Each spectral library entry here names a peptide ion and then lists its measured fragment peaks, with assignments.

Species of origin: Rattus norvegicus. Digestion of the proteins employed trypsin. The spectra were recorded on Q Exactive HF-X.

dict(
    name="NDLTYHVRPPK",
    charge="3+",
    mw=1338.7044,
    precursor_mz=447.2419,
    peaks={
    201.120: 8,
    202.080: (8, "a(2)"),
    209.140: 2,
    211.110: 3,
    213.050: (3, "b(2)-NH3"),
    213.490: 12,
    215.140: (3, "int. LT"),
    223.060: 7,
    225.040: 7,
    227.040: 4,
    229.120: (4, "int. DL"),
    230.080: (10, "b(2)"),
    237.120: 13,
    238.120: 3,
    239.100: 9,
    239.150: 4,
    244.170: (6, "y(2)"),
    256.180: 3,
    263.100: 3,
    265.120: (4, "int. TY"),
    267.100: 2,
    273.130: 3,
    280.130: 3,
    281.110: 10,
    288.200: 5,
    301.130: (8, "int. YH"),
    303.180: 4,
    309.110: 6,
    312.160: 3,
    326.990: 3,
    330.170: 3,
    341.020: 3,
    341.220: (18, "y(3)"),
    343.020: 8,
    345.000: 4,
    345.220: 2,
    350.140: 3,
    358.220: 3,
    358.710: (4, "y(6)-NH3 2+"),
    359.030: 27,
    361.030: 100,
    367.230: (58, "y(6) 2+"),
    374.550: 2,
    384.160: 3,
    389.560: 2,
    393.230: 4,
    402.180: (7, "int. TYH"),
    403.230: 5,
    418.270: 2,
    421.890: 6,
    429.090: 3,
    429.250: 4,
    429.890: 2,
    431.090: 6,
    435.890: 3,
    439.750: 2,
    457.210: 3,
    468.290: 3,
    477.260: 2,
    480.290: (4, "y(4)-NH3"),
    490.270: (5, "y(8)-H2O 2+"),
    497.320: (18, "y(4)"),
    499.280: (24, "y(8) 2+"),
    501.250: (3, "int. TYHV"),
    504.270: 5,
    548.260: 3,
    555.820: (9, "y(9) 2+"),
    579.360: (3, "y(5)-NH3"),
    596.290: 3,
    596.390: (41, "y(5)"),
    604.830: (3, "y(10)-NH3 2+"),
    605.350: 3,
    613.340: (8, "y(10) 2+"),
    657.350: 4,
    680.330: 5,
    733.440: (26, "y(6)"),
    853.530: 2,
    896.510: (8, "y(7)"),
    997.550: (2, "y(8)")
}
)
ID confidence: 99%

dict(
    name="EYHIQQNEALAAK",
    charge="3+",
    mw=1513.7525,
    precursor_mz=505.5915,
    peaks={
    200.140: (18, "y(2)-H2O"),
    201.120: (7, "y(2)-NH3"),
    204.080: 7,
    209.140: 28,
    211.140: 16,
    218.150: (53, "y(2)"),
    221.100: 41,
    223.160: 7,
    226.080: 17,
    226.120: 16,
    228.130: 9,
    237.130: 28,
    239.120: 6,
    240.100: 7,
    244.090: 12,
    244.130: 11,
    247.110: 11,
    248.110: 6,
    249.100: 38,
    249.120: 6,
    250.080: 10,
    251.150: (9, "int. HI"),
    251.630: 6,
    254.150: 8,
    256.170: 23,
    262.140: 36,
    265.120: (7, "a(2)"),
    266.120: 8,
    267.110: 41,
    279.140: 9,
    289.190: (78, "y(3)"),
    292.090: 10,
    296.160: (6, "int. EAL-H2O"),
    299.060: 15,
    301.060: 22,
    301.130: (8, "int. YH"),
    301.160: 16,
    306.120: 17,
    310.100: 8,
    313.160: 10,
    314.170: (7, "int. EAL"),
    315.130: (15, "int. NEA"),
    324.130: 11,
    327.160: (16, "b(5)-H2O 2+"),
    337.110: 12,
    340.190: 12,
    341.670: 6,
    346.970: 6,
    361.030: 6,
    363.130: 6,
    365.190: 10,
    373.170: 29,
    379.200: 7,
    384.170: 19,
    391.180: (13, "b(6)-H2O 2+"),
    402.270: (68, "y(4)"),
    408.670: 8,
    412.160: (100, "b(3)-H2O"),
    414.220: (7, "y(8)-NH3 2+"),
    417.030: 13,
    419.000: 12,
    421.130: 7,
    430.170: (52, "b(3)"),
    431.180: 13,
    439.690: 6,
    448.230: 7,
    455.210: 13,
    473.310: (61, "y(5)"),
    474.160: 6,
    497.250: 24,
    498.260: 7,
    499.700: 10,
    502.240: 6,
    525.240: (56, "b(4)-H2O"),
    526.250: 13,
    542.280: 19,
    543.260: (18, "b(4)"),
    559.260: 21,
    577.270: 8,
    583.310: 8,
    584.340: (13, "y(6)-H2O"),
    601.320: 47,
    602.340: (28, "y(6)"),
    603.360: 8,
    651.340: 6,
    653.310: (42, "b(5)-H2O"),
    654.300: (12, "b(5)-NH3"),
    670.330: 14,
    671.320: (20, "b(5)"),
    690.350: 9,
    699.370: (6, "y(7)-NH3"),
    716.400: (16, "y(7)"),
    729.410: 10,
    749.860: 7,
    771.410: 6,
    781.360: (8, "b(6)-H2O"),
    789.430: 8,
    799.370: (10, "b(6)"),
    827.440: (7, "y(8)-NH3"),
    990.390: 7
}
)
ID confidence: 95%

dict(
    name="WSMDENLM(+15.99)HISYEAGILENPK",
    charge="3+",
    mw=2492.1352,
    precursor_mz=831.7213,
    peaks={
    200.140: 9,
    201.100: 10,
    201.120: 9,
    215.140: 11,
    217.060: 11,
    221.100: 11,
    223.110: 10,
    223.150: 12,
    226.160: 26,
    227.170: 16,
    228.110: 16,
    228.140: 8,
    229.100: 16,
    235.070: 8,
    239.080: 8,
    242.150: (11, "int. AGI"),
    243.130: 8,
    244.090: 9,
    244.170: (100, "y(2)"),
    245.080: 10,
    245.170: 17,
    246.120: (25, "a(2)"),
    251.150: (15, "int. HI"),
    254.150: 8,
    256.110: (23, "b(2)-H2O"),
    257.090: 46,
    274.120: (45, "b(2)"),
    282.140: 11,
    285.100: (9, "int. M(+15.99)H"),
    341.180: (32, "y(3)-NH3"),
    351.160: 13,
    357.180: (16, "int. ENL"),
    358.210: (48, "y(3)"),
    359.120: (11, "int. DEN"),
    360.130: 12,
    369.170: 9,
    398.180: 12,
    434.200: 11,
    452.210: 13,
    457.150: 8,
    469.240: (10, "y(4)-H2O"),
    475.290: 8,
    487.250: (25, "y(4)"),
    498.200: 32,
    503.160: 15,
    516.210: 16,
    531.310: 8,
    572.210: (9, "b(9)-NH3 2+"),
    600.340: (54, "y(5)"),
    601.330: 16,
    604.320: 15,
    632.200: 9,
    648.330: 8,
    660.350: 11,
    663.280: 15,
    691.850: 12,
    703.390: 8,
    713.420: (8, "y(6)"),
    735.880: (10, "y(13) 2+"),
    762.340: 9,
    770.440: (46, "y(7)"),
    774.440: 21,
    800.430: 24,
    800.910: 12,
    805.380: 8,
    807.420: 16,
    809.400: (8, "y(14) 2+"),
    823.350: 8,
    841.480: (43, "y(8)"),
    842.470: 16,
    859.330: (10, "b(7)-NH3"),
    885.470: 14,
    887.330: 10,
    902.490: 30,
    906.500: 19,
    955.470: 9,
    961.430: 11,
    970.520: (30, "y(9)"),
    971.500: 14,
    987.490: (8, "y(17) 2+"),
    1001.580: 23,
    1002.540: 9,
    1078.510: 16,
    1087.460: 9,
    1092.580: 18,
    1110.510: (14, "y(19) 2+"),
    1122.040: (12, "y(20)-CH4SO 2+"),
    1133.590: (21, "y(10)"),
    1145.510: (8, "y(20)-NH3 2+"),
    1148.640: 22,
    1149.620: 12,
    1154.030: (11, "y(20) 2+"),
    1163.610: 11,
    1202.590: (8, "y(11)-H2O"),
    1220.610: (82, "y(11)"),
    1223.590: 8,
    1333.710: (21, "y(12)"),
    1337.670: 10,
    1438.740: 19,
    1470.740: (15, "y(13)")
}
)
ID confidence: 99%